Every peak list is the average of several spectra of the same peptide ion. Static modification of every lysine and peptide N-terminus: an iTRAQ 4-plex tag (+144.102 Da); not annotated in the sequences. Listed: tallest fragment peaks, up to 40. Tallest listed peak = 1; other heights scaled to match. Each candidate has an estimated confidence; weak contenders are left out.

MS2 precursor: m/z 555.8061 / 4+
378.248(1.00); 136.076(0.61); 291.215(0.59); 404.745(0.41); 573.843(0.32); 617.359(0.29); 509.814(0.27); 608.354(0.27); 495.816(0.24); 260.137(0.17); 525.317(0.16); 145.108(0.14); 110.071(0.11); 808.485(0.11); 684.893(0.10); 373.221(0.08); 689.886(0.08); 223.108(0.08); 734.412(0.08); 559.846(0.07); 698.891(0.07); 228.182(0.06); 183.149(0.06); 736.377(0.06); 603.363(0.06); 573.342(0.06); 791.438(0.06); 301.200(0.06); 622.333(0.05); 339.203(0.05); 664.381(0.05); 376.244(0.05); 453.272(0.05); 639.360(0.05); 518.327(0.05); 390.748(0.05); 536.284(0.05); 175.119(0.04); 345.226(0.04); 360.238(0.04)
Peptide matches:
1) DIYKPIQSYANNFSK [99%]
Chemical formula: C94[13C]9H158N23[15N]3O28
Calculated mass: 2219.1952 Da
Explained intensity: 82%
Order not shown by the fragments: none
Peaks accounted for:
mz,ion
136.076,immonium Y
145.108,whole tag
260.137,b1
291.215,y1
339.203,int PIQ
345.226,a2
360.238,y2-H2O
373.221,b2
378.248,y2
404.745,b4(2+)
453.272,b5(2+)
509.814,b6(2+)
525.317,y3
536.284,b3
573.843,b7(2+)
608.354,b8-H2O(2+)
617.359,b8(2+)
622.333,y4-NH3
639.360,y4
689.886,b9-H2O(2+)
698.891,b9(2+)
734.412,b10(2+)
736.377,y5-NH3
791.438,b11(2+)
808.485,b4

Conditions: Origin (species): Plasmodium falciparum. Fragment ions were generated by HCD.